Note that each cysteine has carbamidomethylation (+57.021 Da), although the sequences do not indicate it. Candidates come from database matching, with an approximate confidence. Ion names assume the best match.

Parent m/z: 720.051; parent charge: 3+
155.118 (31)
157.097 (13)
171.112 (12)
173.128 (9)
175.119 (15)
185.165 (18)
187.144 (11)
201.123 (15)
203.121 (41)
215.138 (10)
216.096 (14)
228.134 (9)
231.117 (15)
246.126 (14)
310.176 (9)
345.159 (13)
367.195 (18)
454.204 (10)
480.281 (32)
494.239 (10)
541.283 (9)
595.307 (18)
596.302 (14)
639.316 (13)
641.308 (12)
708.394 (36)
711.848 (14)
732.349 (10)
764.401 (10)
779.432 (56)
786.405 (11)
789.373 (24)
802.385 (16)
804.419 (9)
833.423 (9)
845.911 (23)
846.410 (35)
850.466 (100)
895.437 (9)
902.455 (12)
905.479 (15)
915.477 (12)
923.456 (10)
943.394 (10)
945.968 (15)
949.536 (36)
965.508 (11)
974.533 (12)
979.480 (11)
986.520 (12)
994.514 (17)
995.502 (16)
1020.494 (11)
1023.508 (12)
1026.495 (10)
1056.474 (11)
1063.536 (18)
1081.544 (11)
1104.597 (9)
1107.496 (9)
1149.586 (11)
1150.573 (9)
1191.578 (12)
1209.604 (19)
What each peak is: 171.112 = VA internal | 203.121 = a2 | 216.096 = TN internal | 228.134 = NI internal | 231.117 = b2 | 310.176 = y2 | 345.159 = b3 | 367.195 = y3 | 480.281 = y4 | 541.283 = b10(2+) | 595.307 = y5 | 596.302 = b11-18(2+) | 708.394 = b6 | 779.432 = y7 | 850.466 = y8 | 949.536 = y9 | 994.514 = b9 | 1063.536 = b10-18 | 1081.544 = b10 | 1209.604 = b11
Top hit: VMNILHTNASQVAALDLGYK
Reliability: 99%
Could also be: none
Molecular formula: C95H156N26O29S | Monoisotopic mass: 2157.1252 Da | Bond coverage: 12 of 19 | Observed mass: 2157.131 Da | Order not fixed by the main ion series: V1-M2, I4-H6, T7-A9, A14-L15, Y19-K20

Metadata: The biological material was derived from Nasonia vitripennis. Proteolysis was carried out with trypsin. Mass spectrometer: Q Exactive HF.